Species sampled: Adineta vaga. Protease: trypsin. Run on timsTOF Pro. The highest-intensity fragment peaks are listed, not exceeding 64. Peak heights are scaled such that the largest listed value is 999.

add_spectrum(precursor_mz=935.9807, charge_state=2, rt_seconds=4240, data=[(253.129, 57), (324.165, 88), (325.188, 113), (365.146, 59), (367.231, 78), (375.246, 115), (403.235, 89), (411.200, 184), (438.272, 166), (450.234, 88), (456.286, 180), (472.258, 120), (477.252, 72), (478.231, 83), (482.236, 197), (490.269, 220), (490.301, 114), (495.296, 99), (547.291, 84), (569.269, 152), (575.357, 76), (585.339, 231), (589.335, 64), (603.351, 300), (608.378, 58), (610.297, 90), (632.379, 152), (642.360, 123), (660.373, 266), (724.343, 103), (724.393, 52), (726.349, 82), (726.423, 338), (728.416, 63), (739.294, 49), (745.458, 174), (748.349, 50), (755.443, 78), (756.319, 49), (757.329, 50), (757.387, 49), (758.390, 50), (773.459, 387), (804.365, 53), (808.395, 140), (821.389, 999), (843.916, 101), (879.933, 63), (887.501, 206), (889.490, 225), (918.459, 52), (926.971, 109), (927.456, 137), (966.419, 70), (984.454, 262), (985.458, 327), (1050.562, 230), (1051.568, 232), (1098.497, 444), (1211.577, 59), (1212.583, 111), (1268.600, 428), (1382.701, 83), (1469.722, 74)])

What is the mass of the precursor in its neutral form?
Subtract 1.00728 from the m/z and multiply the result by 2: 1869.947 Da.

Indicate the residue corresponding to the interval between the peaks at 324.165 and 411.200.
The gap comes to 87.035. The residue that fits is serine (S), residue mass 87.032.

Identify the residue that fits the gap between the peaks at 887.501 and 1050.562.
The peaks are 163.061 apart, matching tyrosine (Y) with residue mass 163.063.

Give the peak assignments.
| m/z | ion |
|---|---|
| 253.129 | y2 +PH |
| 324.165 | y3 +A |
| 411.200 | y4 +S |
| 482.236 | y5 +A |
| 610.297 | y6 +Q |
| 724.343 | y7 +N |
| 821.389 | y8 +P |
| 984.454 | y9 +Y |
| 1098.497 | y10 +N |
| 1211.577 | y11 +I |
| 1268.600 | y12 +G |
| 808.395 | y15^2 +FSL |
| 843.916 | y16^2 +A |
| 403.235 | b4 |
| 490.269 | b5 +S |
| 603.351 | b6 +L |
| 660.373 | b7 +G |
| 773.459 | b8 +I |
| 887.501 | b9 +N |
| 1050.562 | b10 +Y |
| 804.365 | y8-NH3 |
| 726.349 | y14-NH3^2 |
| 472.258 | b5-H2O |
| 585.339 | b6-H2O |
| 642.360 | b7-H2O |
| 755.443 | b8-H2O |
| 575.357 | a6 |
| 632.379 | a7 |
| 745.458 | a8 |
| 926.971 | precursor-H2O^2 |
| 927.456 | precursor-NH3^2 |
| 569.269 | int. PNQASA |
| 1051.568 | b10 M+1 |

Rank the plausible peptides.
1. LAAFSLGINYPNQASAPH: very high

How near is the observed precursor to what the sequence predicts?
Error +5.1 ppm vs. calculated m/z 935.9759.